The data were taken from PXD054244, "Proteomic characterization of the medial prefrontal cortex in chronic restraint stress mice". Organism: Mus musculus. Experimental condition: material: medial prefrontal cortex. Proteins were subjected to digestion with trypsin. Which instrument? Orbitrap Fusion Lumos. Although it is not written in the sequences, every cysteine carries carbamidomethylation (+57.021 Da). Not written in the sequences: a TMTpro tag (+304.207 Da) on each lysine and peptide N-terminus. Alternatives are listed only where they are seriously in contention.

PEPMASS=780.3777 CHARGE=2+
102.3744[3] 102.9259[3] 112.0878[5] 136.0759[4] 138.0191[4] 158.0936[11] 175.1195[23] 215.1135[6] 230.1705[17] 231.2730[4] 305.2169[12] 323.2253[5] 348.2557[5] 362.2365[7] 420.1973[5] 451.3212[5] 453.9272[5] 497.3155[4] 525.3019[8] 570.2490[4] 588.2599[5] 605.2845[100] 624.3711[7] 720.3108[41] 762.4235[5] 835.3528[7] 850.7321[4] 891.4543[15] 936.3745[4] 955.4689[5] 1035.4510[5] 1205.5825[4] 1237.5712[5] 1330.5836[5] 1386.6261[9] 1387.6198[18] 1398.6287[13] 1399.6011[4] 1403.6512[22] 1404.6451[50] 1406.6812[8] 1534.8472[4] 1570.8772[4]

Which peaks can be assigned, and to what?
112.0878: imm(R-NH3), 136.0759: imm(Y), 158.0936: y1-NH3, 175.1195: y1, 215.1135: y2-NH3, 305.2169: whole tag, 362.2365: b1, 420.1973: y4, 525.3019: b2, 588.2599: y6-NH3, 605.2845: y6, 624.3711: b3, 720.3108: y7, 835.3528: y8, 936.3745: y9, 955.4689: b6, 1035.4510: y10

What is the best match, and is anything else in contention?
1) GYVTDDGQGMGR: firm, 99%

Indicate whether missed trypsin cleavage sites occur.
Missed sites: 0.

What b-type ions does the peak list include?
b1, b2, b3 and b6.

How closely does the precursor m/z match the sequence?
The error is +2.4 ppm relative to the theoretical m/z of 780.3758.

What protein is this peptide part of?
Fragile X messenger ribonucleoprotein 1 (Fmr1, P35922), residues 459 to 470.